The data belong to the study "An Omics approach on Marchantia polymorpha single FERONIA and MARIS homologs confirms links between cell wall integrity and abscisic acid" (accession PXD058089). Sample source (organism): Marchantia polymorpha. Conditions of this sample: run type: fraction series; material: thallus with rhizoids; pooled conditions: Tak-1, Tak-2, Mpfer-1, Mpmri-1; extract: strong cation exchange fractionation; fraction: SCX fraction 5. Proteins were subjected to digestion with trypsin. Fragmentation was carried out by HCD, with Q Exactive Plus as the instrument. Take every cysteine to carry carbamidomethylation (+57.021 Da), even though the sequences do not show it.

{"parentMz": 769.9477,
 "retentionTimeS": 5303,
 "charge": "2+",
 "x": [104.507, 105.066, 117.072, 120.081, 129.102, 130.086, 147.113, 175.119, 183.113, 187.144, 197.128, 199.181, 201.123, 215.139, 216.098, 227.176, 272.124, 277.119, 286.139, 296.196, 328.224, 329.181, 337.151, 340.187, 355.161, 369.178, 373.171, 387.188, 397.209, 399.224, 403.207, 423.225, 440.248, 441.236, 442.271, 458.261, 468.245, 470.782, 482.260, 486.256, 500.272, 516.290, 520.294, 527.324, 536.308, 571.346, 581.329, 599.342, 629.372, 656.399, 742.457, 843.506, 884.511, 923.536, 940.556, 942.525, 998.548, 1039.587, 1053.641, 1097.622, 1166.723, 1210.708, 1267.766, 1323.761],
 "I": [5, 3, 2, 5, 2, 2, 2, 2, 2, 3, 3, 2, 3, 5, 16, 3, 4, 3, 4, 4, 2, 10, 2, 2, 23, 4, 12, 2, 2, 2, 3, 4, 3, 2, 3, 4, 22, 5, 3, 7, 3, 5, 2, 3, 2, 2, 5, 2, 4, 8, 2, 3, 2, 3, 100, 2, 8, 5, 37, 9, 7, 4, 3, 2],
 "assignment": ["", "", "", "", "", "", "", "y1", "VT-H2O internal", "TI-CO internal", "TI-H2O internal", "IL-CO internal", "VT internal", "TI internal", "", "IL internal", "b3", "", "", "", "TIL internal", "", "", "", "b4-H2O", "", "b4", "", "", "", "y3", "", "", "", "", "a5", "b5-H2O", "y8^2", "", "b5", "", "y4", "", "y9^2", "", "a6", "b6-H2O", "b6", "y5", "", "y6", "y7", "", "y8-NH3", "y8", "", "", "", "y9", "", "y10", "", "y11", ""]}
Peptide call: GDVTILPTLIINNR
Est. probability: 99%
Mods: none | Elemental formula: C68H119N19O21 | Monoisotopic mass: 1537.8828 Da | Precursor mass error: -1.3 ppm | Cleavages seen: 10 of 13 | Observed mass: 1537.881 Da | Order taken from the database: G1-V3